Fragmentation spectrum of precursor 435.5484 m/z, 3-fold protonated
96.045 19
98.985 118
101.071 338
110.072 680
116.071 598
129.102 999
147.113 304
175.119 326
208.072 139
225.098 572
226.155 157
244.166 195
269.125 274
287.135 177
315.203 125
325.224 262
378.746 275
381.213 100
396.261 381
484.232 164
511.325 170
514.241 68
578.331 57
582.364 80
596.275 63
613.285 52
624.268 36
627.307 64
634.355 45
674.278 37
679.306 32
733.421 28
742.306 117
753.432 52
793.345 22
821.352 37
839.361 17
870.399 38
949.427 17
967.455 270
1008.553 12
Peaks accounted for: 147.113 (y1) | 381.213 (y3) | 742.306 (y6) | 870.399 (y7) | 967.455 (y8) | 484.232 (y8^2) | 596.275 (y10^2) | 129.102 (y1-18) | 674.278 (internal-PKDMDS) | 110.072 (imm(H))
Best candidate: LSHPKDMDSFK [99%]
Modifications: none; Formula: C57H89N15O18S; Monoisotopic mass: 1303.6231 Da; Matched intensity: 37%; Cleavages seen: 6 of 10; From protein: Lysine-specific demethylase 5B (Kdm5b, Q80Y84); Neutral mass: 1303.623 Da; Stretches of unproven order: S2-H3, D6-D8, S9-F10

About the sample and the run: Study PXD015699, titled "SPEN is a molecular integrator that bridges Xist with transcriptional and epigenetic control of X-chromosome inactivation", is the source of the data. Organism(s): Mus musculus. Conditions of this sample: material: nuclear extract; extract: GFP-trap immunoprecipitate. Enzyme used for proteolysis: trypsin. The instrument in this experiment was Q Exactive HF-X; ions were fragmented by HCD.